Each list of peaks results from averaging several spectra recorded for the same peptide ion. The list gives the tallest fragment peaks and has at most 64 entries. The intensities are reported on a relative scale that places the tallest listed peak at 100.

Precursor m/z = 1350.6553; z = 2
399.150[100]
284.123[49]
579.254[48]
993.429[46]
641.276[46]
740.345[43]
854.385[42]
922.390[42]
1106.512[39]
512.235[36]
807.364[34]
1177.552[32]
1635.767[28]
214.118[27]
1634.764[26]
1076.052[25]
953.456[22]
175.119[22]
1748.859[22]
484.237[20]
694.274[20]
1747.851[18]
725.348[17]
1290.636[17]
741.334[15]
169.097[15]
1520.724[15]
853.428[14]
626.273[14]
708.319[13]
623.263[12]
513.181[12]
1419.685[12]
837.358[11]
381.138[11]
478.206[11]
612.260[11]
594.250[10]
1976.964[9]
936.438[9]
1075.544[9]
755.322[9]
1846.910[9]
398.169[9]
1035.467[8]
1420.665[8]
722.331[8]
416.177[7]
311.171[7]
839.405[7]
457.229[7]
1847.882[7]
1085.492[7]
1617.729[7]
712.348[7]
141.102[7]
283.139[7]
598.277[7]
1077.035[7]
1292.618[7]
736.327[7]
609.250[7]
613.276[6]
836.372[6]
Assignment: VNPADDIEVINTELALADLDTC(+71.04)ER
Chance of being right: 0.99
Next best: none
Matched intensity: 76%
Ion assignments: 175.119 [y1]; 478.206 [y3]; 579.254 [y4]; 694.274 [y5]; 807.364 [y6]; 922.390 [y7]; 993.429 [y8]; 1106.512 [y9]; 1177.552 [y10]; 1290.636 [y11]; 1419.685 [y12]; 1520.724 [y13]; 1634.764 [y14]; 1747.851 [y15]; 1846.910 [y16]; 214.118 [b2]; 311.171 [b3]; 612.260 [b6]; 725.348 [b7]; 854.385 [b8]; 953.456 [b9]; 1617.729 [y14-NH3]; 594.250 [b6-H2O]; 708.319 [b7-NH3]; 836.372 [b8-H2O]; 837.358 [b8-NH3]; 936.438 [b9-NH3]; 141.102 [PA-CO internal]; 169.097 [PA internal]; 283.139 [NPA internal]; 284.123 [PAD internal]; 398.169 [NPAD internal]; 399.150 [PADD internal]; 457.229 [DIEV internal]; 512.235 [PADDI internal]; 641.276 [PADDIE internal]; 1420.665 [y12 13C]; 1635.767 [y14 13C]; 1748.859 [y15 13C]

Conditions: The origin of the sample is Escherichia coli. Fragmentation used: HCD.